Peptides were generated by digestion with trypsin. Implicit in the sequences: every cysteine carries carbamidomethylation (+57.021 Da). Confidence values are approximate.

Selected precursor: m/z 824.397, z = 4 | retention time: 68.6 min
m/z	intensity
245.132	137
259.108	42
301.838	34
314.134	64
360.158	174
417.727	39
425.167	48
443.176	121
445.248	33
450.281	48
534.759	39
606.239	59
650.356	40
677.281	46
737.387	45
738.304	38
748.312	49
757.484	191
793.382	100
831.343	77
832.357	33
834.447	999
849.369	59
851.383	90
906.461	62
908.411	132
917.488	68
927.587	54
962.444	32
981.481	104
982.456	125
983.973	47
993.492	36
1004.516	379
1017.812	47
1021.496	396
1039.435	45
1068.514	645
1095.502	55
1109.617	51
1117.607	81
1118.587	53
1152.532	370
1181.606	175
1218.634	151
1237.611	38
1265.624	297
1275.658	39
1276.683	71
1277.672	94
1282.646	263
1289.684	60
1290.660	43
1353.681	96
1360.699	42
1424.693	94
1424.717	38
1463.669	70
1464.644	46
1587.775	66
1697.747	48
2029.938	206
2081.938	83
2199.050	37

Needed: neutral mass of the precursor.
3293.559 Da = 4 × (m/z − 1.00728).

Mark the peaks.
[(450.281, "y3 +FKR"), (650.356, "y5 +AE"), (737.387, "y6 +S"), (834.447, "y7 +P"), (417.727, "y7^2+"), (981.481, "y8 +M[+15.9949]"), (1068.514, "y9 +S"), (534.759, "y9^2+"), (1181.606, "y10 +I"), (1282.646, "y11 +T"), (1353.681, "y12 +A"), (1424.717, "y13 +A"), (1587.775, "y14 +Y"), (2029.938, "y18"), (245.132, "b2 +LM"), (360.158, "b3 +D"), (1095.502, "b9"), (1152.532, "b10 +G"), (1265.624, "b11 +I"), (917.488, "y8-CH4SO"), (1004.516, "y9-CH4SO"), (1289.684, "y12-CH4SO"), (962.444, "b17-H2O^2+"), (314.134, "int. PDT"), (443.176, "int. PDTE"), (606.239, "int. PDTEY"), (677.281, "int. PDTEYA")]

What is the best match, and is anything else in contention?
1) LMDIDQEHLGIPDTEYAATISM[+15.9949]PSAEFKR: 0.99

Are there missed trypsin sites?
Cleavage did not occur after K28; the total is 1.

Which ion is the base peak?
Identity of m/z 834.447: y7 - the last 7 residues (PSAEFKR), charge 1+.